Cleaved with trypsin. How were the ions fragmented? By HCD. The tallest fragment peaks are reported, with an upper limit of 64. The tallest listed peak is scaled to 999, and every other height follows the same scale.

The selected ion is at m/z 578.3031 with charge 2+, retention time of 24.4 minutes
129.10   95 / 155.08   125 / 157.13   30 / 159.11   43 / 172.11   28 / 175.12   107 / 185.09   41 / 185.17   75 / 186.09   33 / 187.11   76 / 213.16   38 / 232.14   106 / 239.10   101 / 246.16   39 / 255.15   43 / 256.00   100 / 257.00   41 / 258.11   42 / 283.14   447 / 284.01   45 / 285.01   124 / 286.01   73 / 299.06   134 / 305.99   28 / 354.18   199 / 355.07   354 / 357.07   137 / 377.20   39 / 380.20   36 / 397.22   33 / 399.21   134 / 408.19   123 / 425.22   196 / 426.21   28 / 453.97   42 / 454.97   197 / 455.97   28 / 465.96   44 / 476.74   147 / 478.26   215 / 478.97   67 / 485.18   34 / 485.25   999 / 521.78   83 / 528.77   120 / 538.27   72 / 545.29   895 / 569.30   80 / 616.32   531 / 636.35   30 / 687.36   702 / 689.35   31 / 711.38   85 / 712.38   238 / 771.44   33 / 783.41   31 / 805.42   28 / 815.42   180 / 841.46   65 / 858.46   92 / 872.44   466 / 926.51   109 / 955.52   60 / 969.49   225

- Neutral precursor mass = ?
  (m/z − 1.00728) × 2 = 1154.592 Da.

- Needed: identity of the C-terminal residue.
  It is arginine (R).

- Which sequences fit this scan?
  1. VSPGQAAPAMAR (confident, 99%)

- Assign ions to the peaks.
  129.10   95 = unknown / 155.08   125 = PG internal / 157.13   30 = unknown / 159.11   43 = a2 / 172.11   28 = unknown / 175.12   107 = y1 / 185.09   41 = SP internal / 185.17   75 = unknown / 186.09   33 = GQ internal / 187.11   76 = b2 / 213.16   38 = unknown / 232.14   106 = unknown / 239.10   101 = unknown / 246.16   39 = y2 / 255.15   43 = unknown / 256.00   100 = unknown / 257.00   41 = unknown / 258.11   42 = unknown / 283.14   447 = PGQ internal / 284.01   45 = unknown / 285.01   124 = unknown / 286.01   73 = unknown / 299.06   134 = unknown / 305.99   28 = unknown / 354.18   199 = PGQA internal / 355.07   354 = unknown / 357.07   137 = unknown / 377.20   39 = y3 / 380.20   36 = unknown / 397.22   33 = unknown / 399.21   134 = unknown / 408.19   123 = unknown / 425.22   196 = PGQAA internal / 426.21   28 = unknown / 453.97   42 = unknown / 454.97   197 = unknown / 455.97   28 = unknown / 465.96   44 = unknown / 476.74   147 = y10-NH3++ / 478.26   215 = unknown / 478.97   67 = unknown / 485.18   34 = unknown / 485.25   999 = y10++ / 521.78   83 = unknown / 528.77   120 = y11++ / 538.27   72 = unknown / 545.29   895 = y5 / 569.30   80 = unknown / 616.32   531 = y6 / 636.35   30 = unknown / 687.36   702 = y7 / 689.35   31 = unknown / 711.38   85 = unknown / 712.38   238 = unknown / 771.44   33 = unknown / 783.41   31 = unknown / 805.42   28 = unknown / 815.42   180 = y8 / 841.46   65 = unknown / 858.46   92 = unknown / 872.44   466 = y9 / 926.51   109 = unknown / 955.52   60 = unknown / 969.49   225 = y10

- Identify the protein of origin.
  Tonsoku-like protein (TONSL, Q96HA7), residues 718 to 729.

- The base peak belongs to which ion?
  The ion y10++ gives the peak at m/z 485.25; it corresponds to the last 10 residues (PGQAAPAMAR), charge 2+.

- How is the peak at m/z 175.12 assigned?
  m/z 175.12, ion y1, the last residue (R), charge 1+.

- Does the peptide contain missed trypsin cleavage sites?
  No site was missed.